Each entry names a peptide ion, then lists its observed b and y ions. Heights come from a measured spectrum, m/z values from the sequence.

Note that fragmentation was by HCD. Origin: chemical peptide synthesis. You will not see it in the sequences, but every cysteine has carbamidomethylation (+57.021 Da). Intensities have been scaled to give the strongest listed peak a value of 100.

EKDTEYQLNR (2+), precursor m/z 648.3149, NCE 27
175.119 ... 11 (y1)
258.145 ... 9 (b2)
289.162 ... 19 (y2)
373.172 ... 25 (b3)
402.246 ... 27 (y3)
474.219 ... 5 (b4)
530.305 ... 33 (y4)
583.794 ... 37 (y9++)
603.262 ... 9 (b5)
693.368 ... 72 (y5)
766.325 ... 3 (b6)
822.410 ... 31 (y6)
894.384 ... 3 (b7)
923.458 ... 44 (y7)
1007.468 ... 2 (b8)
1038.485 ... 100 (y8)
1121.511 ... 2 (b9)

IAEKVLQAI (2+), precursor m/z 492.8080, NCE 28
132.102 ... 74 (y1)
185.128 ... 79 (b2)
203.139 ... 100 (y2)
314.171 ... 14 (b3)
331.198 ... 15 (y3)
391.742 ... 21 (b7++)
427.261 ... 32 (b8++)
442.266 ... 10 (b4)
541.334 ... 18 (b5)
654.419 ... 25 (b6)
671.445 ... 14 (y6)
782.477 ... 51 (b7)
800.488 ... 59 (y7)
853.514 ... 43 (b8)
871.525 ... 40 (y8)

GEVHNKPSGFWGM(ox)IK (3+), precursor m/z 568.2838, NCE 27
147.113 ... 12 (y1)
187.071 ... 50 (b2)
381.698 ... 12 (b7++)
423.199 ... 38 (b4)
425.214 ... 12 (b8++)
464.254 ... 38 (y4)
519.758 ... 38 (y9++)
527.259 ... 25 (b10++)
537.242 ... 12 (b5)
640.826 ... 50 (y11++)
650.333 ... 50 (y5)
665.337 ... 25 (b6)
709.356 ... 100 (y12++)
722.327 ... 12 (b13++)
758.890 ... 38 (y13++)
854.423 ... 25 (y7)
941.455 ... 12 (y8)
1038.508 ... 25 (y9)

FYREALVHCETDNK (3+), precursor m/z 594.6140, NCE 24
147.113 ... 5 (y1)
261.156 ... 51 (y2)
452.185 ... 17 (y7++)
477.230 ... 3 (y4)
501.719 ... 3 (y8++)
508.769 ... 15 (b8++)
588.785 ... 8 (b9++)
606.273 ... 4 (y5)
653.306 ... 7 (b10++)
667.320 ... 2 (b5)
703.830 ... 3 (b11++)
761.343 ... 100 (b12++)
766.304 ... 16 (y6)
780.404 ... 9 (b6)
818.365 ... 15 (b13++)
879.472 ... 20 (b7)
903.362 ... 6 (y7)
1016.531 ... 2 (b8)

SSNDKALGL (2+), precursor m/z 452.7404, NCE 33
132.102 ... 86 (y1)
175.071 ... 46 (b2)
189.123 ... 100 (y2)
289.114 ... 4 (b3)
302.207 ... 6 (y3)
373.245 ... 2 (y4)
404.141 ... 12 (b4)
501.340 ... 23 (y5)
532.236 ... 10 (b5)
603.273 ... 43 (b6)
616.366 ... 30 (y6)
716.357 ... 19 (b7)
730.409 ... 37 (y7)
773.379 ... 13 (b8)
817.441 ... 9 (y8)

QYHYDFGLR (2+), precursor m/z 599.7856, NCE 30
175.119 ... 25 (y1)
288.203 ... 1 (y2)
292.129 ... 5 (b2)
345.224 ... 9 (y3)
429.188 ... 16 (b3)
454.225 ... 99 (y7++)
492.293 ... 78 (y4)
535.756 ... 11 (y8++)
607.320 ... 48 (y5)
707.278 ... 2 (b5)
770.383 ... 100 (y6)
907.442 ... 78 (y7)
1070.505 ... 5 (y8)